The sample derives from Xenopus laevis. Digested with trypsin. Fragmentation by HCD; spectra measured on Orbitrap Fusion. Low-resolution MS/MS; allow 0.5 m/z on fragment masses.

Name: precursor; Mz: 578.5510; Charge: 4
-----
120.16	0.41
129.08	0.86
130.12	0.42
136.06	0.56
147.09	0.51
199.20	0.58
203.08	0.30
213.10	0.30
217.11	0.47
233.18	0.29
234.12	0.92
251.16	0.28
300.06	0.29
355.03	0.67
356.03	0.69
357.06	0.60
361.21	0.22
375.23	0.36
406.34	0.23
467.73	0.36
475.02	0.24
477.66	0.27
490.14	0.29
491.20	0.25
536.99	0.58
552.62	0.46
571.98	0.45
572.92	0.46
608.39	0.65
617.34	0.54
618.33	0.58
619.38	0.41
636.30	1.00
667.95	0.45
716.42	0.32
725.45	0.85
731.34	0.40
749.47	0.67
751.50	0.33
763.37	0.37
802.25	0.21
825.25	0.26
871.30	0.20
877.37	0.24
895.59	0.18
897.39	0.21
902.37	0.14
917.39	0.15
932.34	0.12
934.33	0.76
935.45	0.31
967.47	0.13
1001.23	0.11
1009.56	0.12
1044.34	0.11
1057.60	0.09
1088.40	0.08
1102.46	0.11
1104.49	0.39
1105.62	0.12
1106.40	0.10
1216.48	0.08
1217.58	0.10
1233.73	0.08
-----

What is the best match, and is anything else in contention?
QGHTLVLLDTEGLGDVEKGDSK, 99%

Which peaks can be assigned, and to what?
y1	147.09
y2	234.12
y8	877.37
y9	934.33
y9^2	467.73
y11	1104.49
y11^2	552.62
y12^2	617.34
y13^2	667.95
y14^2	725.45
b6	636.30
b7	749.47
b7^2	375.23
b16^2	825.25
y1-18	129.08
y9-17	917.39
b6-18	618.33
y9 M+1	935.45
y11 M+1	1105.62